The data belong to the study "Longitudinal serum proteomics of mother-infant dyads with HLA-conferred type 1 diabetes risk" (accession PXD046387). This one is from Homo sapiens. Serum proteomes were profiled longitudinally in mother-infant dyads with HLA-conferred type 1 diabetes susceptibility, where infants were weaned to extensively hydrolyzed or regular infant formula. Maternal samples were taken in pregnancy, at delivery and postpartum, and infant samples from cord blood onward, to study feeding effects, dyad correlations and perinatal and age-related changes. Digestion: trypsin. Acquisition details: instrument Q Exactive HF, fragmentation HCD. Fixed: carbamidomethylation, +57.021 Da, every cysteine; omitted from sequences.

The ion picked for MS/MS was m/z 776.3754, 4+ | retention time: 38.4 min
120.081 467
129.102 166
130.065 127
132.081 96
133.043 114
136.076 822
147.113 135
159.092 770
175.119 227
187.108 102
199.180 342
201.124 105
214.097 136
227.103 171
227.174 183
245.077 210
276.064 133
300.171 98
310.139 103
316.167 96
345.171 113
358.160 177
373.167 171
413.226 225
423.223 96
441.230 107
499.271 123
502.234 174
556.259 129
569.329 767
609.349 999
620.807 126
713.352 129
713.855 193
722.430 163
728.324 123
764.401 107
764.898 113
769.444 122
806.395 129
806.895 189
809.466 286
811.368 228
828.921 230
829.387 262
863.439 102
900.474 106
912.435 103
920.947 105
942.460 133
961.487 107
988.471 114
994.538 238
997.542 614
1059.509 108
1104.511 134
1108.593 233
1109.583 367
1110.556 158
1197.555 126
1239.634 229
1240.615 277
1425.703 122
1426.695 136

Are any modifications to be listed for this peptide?
None.

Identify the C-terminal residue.
R, arginine.

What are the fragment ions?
[(133.043, "imm. C(cam)"), (136.076, "imm. Y"), (159.092, "imm. W"), (175.119, "y1"), (199.180, "a2"), (201.124, "int. SL"), (227.103, "int. PE"), (227.174, "b2"), (276.064, "int. CD"), (300.171, "int. LW"), (345.171, "int. WW-CO"), (373.167, "int. WW"), (413.226, "y3"), (502.234, "b4"), (556.259, "int. PETLD"), (609.349, "y5"), (713.352, "y12 2+"), (713.855, "y12 2+ isotope"), (722.430, "y6"), (728.324, "b6"), (806.395, "y13 2+"), (806.895, "y13 2+ isotope"), (809.466, "y7"), (811.368, "b7-H2O"), (829.387, "b7"), (942.460, "b8"), (994.538, "y9"), (1108.593, "y10"), (1197.555, "b11-H2O"), (1239.634, "y11"), (1425.703, "y12"), (1426.695, "y12 isotope")]

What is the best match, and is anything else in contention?
LICDPETLDASYLWWMNGQSLPVTHR
Confidence in the match: 0.99

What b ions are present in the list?
b2, b4, b6, b7 and b8.